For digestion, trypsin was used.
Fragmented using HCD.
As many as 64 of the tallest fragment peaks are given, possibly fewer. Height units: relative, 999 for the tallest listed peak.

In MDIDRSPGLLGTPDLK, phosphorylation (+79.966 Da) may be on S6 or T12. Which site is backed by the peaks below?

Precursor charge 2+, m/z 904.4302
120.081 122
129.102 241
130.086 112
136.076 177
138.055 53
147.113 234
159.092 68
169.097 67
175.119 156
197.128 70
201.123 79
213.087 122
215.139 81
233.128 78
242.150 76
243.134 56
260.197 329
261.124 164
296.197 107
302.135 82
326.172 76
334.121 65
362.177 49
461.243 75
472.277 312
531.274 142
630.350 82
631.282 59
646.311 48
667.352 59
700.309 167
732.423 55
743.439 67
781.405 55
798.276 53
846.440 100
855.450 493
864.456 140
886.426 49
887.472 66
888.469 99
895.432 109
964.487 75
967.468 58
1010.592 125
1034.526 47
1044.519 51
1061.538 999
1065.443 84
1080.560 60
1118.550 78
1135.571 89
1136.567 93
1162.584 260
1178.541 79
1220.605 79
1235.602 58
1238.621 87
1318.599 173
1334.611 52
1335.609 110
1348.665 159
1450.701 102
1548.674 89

Compatible with y6 at 630.350, y10 at 1010.592 and b9 at 1065.443: S6. Not compatible: T12. It is on S6, making the peptide MDIDRS[+79.9663]PGLLGTPDLK.

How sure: 90%
Assigned peaks: y1-H2O at 129.10, y1-NH3 at 130.09, y1 at 147.11, y2 at 260.20, int PDL at 326.17, y4 at 472.28, y6 at 630.35, b5 at 631.28, y12++ at 667.35, b6-H3PO4 at 700.31, y14-H3PO4++ at 732.42, y7 at 743.44, y14++ at 781.41, b6 at 798.28, prec-H3PO4++ at 855.45, prec-H2O++ at 895.43, b9-H3PO4 at 967.47, y10 at 1010.59, b9 at 1065.44, b10-H3PO4 at 1080.56, b10 at 1178.54, b12-H3PO4 at 1238.62, b12-H2O at 1318.60, b14-H3PO4 at 1450.70, b14 at 1548.67